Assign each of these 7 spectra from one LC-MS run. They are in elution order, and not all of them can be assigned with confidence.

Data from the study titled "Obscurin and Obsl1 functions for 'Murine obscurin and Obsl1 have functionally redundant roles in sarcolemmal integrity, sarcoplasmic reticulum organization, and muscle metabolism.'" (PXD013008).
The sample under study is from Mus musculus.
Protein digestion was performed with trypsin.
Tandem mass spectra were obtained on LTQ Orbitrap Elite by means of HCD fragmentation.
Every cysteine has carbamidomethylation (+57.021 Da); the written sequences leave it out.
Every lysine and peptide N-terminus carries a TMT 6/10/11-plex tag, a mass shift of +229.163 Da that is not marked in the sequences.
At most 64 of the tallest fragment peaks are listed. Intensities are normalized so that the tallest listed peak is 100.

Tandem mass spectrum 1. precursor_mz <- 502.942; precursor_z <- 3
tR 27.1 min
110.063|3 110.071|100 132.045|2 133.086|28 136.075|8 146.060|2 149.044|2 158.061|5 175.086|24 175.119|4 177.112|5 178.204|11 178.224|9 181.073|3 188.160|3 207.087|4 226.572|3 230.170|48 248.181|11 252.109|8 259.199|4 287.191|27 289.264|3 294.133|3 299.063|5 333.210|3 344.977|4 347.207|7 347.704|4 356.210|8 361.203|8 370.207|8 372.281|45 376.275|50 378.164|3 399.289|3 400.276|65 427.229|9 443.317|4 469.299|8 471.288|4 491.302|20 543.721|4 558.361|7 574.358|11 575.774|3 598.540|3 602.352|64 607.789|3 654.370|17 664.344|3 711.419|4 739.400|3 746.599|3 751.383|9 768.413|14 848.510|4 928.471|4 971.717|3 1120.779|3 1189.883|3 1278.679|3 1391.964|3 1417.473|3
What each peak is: 110.071 -> imm(H); 136.075 -> imm(Y); 230.170 -> intact tag; 252.109 -> int. HN; 259.199 -> a1; 287.191 -> b1; 361.203 -> b4-H2O++; 370.207 -> b4++; 372.281 -> a2; 376.275 -> y1; 400.276 -> b2; 427.229 -> b5++; 491.302 -> y2; 574.358 -> a3; 602.352 -> b3; 654.370 -> y3; 751.383 -> y4-NH3; 768.413 -> y4
Proposed peptide: GIW[Oxidation]HNYDK (moderate, 75%); other (very low, 25%)

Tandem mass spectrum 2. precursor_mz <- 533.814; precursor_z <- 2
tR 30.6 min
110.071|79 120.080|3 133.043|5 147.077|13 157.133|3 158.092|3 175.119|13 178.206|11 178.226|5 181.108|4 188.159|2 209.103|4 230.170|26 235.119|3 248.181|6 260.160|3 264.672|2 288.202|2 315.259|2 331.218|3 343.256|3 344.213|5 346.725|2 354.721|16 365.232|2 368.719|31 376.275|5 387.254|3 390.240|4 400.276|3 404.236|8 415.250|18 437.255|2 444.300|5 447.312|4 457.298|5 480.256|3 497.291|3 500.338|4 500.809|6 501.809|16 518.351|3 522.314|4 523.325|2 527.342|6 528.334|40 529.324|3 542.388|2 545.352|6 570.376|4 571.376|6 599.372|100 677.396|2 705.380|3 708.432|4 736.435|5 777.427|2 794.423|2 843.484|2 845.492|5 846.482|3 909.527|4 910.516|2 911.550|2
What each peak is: 110.071 -> imm(H); 147.077 -> y1; 181.108 -> int. AH-CO; 209.103 -> int. AH; 230.170 -> intact tag; 260.160 -> y2; 344.213 -> b1; 368.719 -> b5++; 387.254 -> a2; 404.236 -> b6++; 415.250 -> b2; 500.338 -> a3; 528.334 -> b3; 571.376 -> a4; 599.372 -> b4; 708.432 -> a5; 736.435 -> b5
Proposed peptide: NALAHALQ (very high, 99%)
Backbone bonds with an ion: 7 of 7 | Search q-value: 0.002

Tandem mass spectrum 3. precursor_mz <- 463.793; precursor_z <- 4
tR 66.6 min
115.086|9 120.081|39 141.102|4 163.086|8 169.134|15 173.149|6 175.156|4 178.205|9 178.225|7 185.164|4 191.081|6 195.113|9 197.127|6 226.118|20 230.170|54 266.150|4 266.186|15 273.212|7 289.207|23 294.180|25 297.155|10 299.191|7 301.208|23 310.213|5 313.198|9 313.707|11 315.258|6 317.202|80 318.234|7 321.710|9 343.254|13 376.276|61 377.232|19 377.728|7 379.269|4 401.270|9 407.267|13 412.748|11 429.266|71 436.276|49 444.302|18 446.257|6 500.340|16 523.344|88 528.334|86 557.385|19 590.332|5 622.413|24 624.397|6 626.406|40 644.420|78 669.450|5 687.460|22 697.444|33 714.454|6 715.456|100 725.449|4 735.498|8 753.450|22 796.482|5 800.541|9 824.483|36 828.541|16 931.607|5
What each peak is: 120.081 -> imm(F); 230.170 -> intact tag; 266.150 -> int. APP; 273.212 -> a1; 294.180 -> int. PPV; 297.155 -> int. PQA; 301.208 -> b1; 310.213 -> int. PVL; 376.276 -> y1; 401.270 -> a2; 407.267 -> int. PPVL; 429.266 -> b2; 500.340 -> a3; 523.344 -> y2; 528.334 -> b3; 590.332 -> int. PQAPPV; 622.413 -> y3; 725.449 -> a5; 735.498 -> y4; 753.450 -> b5; 824.483 -> b6
Proposed peptide: AQVPQAPPVLVFK (very high, 99%)
Backbone bonds with an ion: 9 of 12 | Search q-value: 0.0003

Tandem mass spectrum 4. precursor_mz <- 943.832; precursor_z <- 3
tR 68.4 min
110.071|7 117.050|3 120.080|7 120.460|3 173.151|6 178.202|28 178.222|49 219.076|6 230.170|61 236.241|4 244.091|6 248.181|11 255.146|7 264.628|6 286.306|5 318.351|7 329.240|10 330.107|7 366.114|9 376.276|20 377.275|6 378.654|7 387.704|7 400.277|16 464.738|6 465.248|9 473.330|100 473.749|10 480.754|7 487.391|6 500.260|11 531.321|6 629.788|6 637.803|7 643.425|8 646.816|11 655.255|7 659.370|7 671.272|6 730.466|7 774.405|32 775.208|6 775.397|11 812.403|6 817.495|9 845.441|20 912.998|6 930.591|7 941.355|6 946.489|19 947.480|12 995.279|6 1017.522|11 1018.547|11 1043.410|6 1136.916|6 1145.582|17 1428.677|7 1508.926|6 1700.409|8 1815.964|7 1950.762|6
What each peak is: 230.170 -> intact tag; 376.276 -> y1; 387.704 -> b4++; 473.330 -> y2; 500.260 -> b7++; 774.405 -> b4
Proposed peptide: MPRCPAGAM[Oxidation]DEGPVDLRTRPK with an M+1 precursor (moderate, 75%); other (very low, 25%)

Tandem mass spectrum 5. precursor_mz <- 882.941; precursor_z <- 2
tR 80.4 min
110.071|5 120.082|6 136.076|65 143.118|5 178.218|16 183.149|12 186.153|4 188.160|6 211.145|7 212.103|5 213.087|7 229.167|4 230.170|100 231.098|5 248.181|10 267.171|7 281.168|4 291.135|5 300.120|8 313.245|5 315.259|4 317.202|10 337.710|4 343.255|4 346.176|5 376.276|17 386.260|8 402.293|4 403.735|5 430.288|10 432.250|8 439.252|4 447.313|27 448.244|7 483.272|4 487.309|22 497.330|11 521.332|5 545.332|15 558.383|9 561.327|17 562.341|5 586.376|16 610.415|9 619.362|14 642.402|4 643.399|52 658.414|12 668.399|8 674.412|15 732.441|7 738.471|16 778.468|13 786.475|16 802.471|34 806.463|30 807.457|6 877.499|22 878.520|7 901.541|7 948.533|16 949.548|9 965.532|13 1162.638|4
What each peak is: 136.076 -> imm(Y); 230.170 -> intact tag; 448.244 -> b2; 497.330 -> b3-CH4SO; 561.327 -> b3; 610.415 -> b4-CH4SO; 674.412 -> b4; 738.471 -> b5-CH4SO; 802.471 -> b5; 901.541 -> b6-CH4SO; 965.532 -> b6
Proposed peptide: M[Oxidation]AILQYVTESMAY (low, 40%); other (low, 60%)

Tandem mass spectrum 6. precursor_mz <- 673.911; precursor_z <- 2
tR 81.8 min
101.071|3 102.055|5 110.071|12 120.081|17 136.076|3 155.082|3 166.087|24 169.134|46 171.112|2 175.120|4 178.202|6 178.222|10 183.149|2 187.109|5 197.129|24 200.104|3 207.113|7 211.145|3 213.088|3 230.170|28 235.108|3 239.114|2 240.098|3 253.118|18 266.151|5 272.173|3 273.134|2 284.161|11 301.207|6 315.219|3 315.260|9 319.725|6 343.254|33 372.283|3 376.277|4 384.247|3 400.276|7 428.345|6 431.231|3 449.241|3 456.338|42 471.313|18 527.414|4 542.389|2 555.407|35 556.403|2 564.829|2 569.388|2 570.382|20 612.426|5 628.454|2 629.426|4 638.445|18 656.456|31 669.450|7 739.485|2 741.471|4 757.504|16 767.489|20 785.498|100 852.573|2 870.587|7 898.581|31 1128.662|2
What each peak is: 102.055 -> imm(E); 120.081 -> imm(F); 166.087 -> y1; 169.134 -> int. PV-CO; 183.149 -> int. LP-CO; 187.109 -> int. VS; 197.129 -> int. PV; 211.145 -> int. LP; 230.170 -> intact tag; 235.108 -> y2-H2O; 253.118 -> y2; 266.151 -> int. PVS-H2O; 284.161 -> int. PVS; 315.260 -> a1; 343.254 -> b1; 428.345 -> a2; 431.231 -> y4-H2O; 449.241 -> y4; 456.338 -> b2; 527.414 -> a3; 555.407 -> b3; 638.445 -> b4-H2O; 656.456 -> b4; 757.504 -> a5; 767.489 -> b5-H2O; 785.498 -> b5; 870.587 -> a6; 898.581 -> b6
Proposed peptide: LIVTELPVSF (very high, 99%)
Backbone bonds with an ion: 8 of 9 | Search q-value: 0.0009

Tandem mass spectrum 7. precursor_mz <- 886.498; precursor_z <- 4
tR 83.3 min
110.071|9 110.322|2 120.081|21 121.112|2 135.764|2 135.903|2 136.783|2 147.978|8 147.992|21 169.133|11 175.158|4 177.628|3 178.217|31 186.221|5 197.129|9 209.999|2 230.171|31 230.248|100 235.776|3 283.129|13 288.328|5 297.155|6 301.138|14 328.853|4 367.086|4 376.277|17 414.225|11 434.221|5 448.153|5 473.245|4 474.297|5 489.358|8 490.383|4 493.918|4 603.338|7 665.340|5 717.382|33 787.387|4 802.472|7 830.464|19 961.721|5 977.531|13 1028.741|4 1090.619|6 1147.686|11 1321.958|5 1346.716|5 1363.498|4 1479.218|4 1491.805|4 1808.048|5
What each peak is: 110.071 -> imm(H); 120.081 -> imm(F); 230.171 -> intact tag; 297.155 -> int. PQA; 376.277 -> y1; 474.297 -> b2; 489.358 -> y2; 603.338 -> b3; 717.382 -> b4; 802.472 -> a5; 830.464 -> b5; 977.531 -> b6; 1090.619 -> b7; 1147.686 -> y8; 1808.048 -> y14
Proposed peptide: MLENIFLPVFEATINPQAHPDLSVFLK with an M+1 precursor (high, 90%)
Backbone bonds with an ion: 10 of 26 | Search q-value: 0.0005